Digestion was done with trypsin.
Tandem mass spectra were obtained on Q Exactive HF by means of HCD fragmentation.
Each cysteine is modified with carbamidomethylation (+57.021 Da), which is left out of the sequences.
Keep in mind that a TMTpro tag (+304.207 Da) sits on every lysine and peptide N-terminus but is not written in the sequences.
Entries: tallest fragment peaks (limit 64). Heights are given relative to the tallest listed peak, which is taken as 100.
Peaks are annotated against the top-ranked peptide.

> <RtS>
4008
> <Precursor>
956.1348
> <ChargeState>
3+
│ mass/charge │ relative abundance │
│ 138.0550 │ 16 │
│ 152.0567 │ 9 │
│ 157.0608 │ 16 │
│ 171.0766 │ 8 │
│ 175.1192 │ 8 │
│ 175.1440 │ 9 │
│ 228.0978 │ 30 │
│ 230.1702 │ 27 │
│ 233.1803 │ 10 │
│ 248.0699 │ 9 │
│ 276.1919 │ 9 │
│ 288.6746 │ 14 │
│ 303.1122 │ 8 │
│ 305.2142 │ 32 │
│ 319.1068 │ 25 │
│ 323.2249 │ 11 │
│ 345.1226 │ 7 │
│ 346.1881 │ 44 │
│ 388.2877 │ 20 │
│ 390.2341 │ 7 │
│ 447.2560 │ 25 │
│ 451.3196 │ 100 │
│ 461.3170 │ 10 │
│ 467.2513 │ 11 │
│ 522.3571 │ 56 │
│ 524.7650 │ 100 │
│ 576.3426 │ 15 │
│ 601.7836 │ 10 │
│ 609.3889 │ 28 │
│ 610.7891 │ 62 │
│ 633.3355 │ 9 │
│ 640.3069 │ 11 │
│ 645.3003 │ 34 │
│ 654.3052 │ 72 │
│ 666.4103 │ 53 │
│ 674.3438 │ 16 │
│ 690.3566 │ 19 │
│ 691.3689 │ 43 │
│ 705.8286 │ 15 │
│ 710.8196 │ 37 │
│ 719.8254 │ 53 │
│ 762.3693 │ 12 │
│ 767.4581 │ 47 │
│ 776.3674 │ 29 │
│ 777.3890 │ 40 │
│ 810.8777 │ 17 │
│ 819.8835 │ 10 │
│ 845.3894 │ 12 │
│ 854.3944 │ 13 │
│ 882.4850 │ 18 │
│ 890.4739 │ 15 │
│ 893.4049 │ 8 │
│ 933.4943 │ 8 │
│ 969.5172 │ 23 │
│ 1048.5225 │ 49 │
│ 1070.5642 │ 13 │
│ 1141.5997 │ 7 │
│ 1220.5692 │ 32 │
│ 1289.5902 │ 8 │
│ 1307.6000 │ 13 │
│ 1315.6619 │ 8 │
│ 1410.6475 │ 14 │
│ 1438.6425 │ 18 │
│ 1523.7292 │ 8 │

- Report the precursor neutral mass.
  Multiplying (m/z − 1.00728) by 3 gives a neutral mass of 2865.383 Da.

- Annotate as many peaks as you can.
  288.6746: b2 2+
305.2142: cleaved tag
346.1881: b3 2+
451.3196: y1
461.3170: b1
467.2513: b5 2+
522.3571: y2
524.7650: b6 2+
576.3426: b2
601.7836: b8-H2O 2+
609.3889: y3
610.7891: b8 2+
645.3003: b9-H2O 2+
654.3052: b9 2+
666.4103: y4
674.3438: b3-NH3
691.3689: b3
710.8196: b10-H2O 2+
719.8254: b10 2+
767.4581: y5
776.3674: b11 2+
810.8777: b12-H2O 2+
819.8835: b12 2+
854.3944: b13-H2O 2+
882.4850: y6
933.4943: b5
969.5172: y7
1048.5225: b6
1070.5642: y8
1141.5997: y9
1220.5692: b8
1289.5902: b9-H2O
1307.6000: b9
1315.6619: y11
1410.6475: a10
1438.6425: b10

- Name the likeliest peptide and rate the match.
  RDDIEDGDSMISSATSDTGSAK
Match confidence: high, 99%

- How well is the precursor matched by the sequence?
  m/z calculated: 956.1338. Resulting error: +1.1 ppm.

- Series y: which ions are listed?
  y1, y2, y3, y4, y5, y6, y7, y8, y9 and y11.